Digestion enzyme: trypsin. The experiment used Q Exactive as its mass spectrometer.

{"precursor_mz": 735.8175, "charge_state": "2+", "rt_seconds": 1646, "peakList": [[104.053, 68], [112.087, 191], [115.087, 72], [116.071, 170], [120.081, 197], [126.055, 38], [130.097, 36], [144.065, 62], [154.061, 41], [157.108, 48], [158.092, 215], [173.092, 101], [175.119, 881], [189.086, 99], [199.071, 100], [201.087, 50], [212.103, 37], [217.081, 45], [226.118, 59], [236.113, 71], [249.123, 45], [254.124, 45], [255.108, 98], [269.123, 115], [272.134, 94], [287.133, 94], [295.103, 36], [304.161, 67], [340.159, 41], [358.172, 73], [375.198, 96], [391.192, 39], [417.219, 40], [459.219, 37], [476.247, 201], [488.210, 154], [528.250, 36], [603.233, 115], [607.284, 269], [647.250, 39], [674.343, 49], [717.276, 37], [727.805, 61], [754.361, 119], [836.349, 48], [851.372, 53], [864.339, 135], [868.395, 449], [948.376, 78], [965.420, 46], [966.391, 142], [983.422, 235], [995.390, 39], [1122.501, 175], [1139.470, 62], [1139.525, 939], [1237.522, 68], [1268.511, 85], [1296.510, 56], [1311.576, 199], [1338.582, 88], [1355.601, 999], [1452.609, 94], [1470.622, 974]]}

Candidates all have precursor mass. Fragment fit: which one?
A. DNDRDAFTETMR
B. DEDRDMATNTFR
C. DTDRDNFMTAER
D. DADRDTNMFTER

C. Count of matched b and y ions: 3 for A, 3 for B, 17 for C and 4 for D.

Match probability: 99%
Fragment matches:
- y11, 1355.601
- prec, 1470.622
- y9, 1139.525
- y1, 175.119
- y7, 868.395
- y5, 607.284
- y8, 983.422
- y1-17, 158.092
- y4, 476.247
- imm(F), 120.081
- imm(R-17), 112.087
- y9-17, 1122.501
- b4, 488.210
- y8-17, 966.391
- b7, 864.339
- y6, 754.361
- b5, 603.233
- TA internal, 173.092
- b2-18, 199.071
- a2, 189.086
- y3, 375.198
- DR internal, 272.134
- y2-17, 287.133
- y11-17, 1338.582
- a11, 1268.511
- y3-17, 358.172
- imm(M), 104.053
- y10-17, 1237.522
- y2, 304.161
- b11, 1296.510
- y7-17, 851.372
- AE internal, 201.087
- y1-18, 157.108
- a7, 836.349
- y8-18, 965.420
- b2, 217.081
- b8, 995.390
- y4-17, 459.219
- b6, 717.276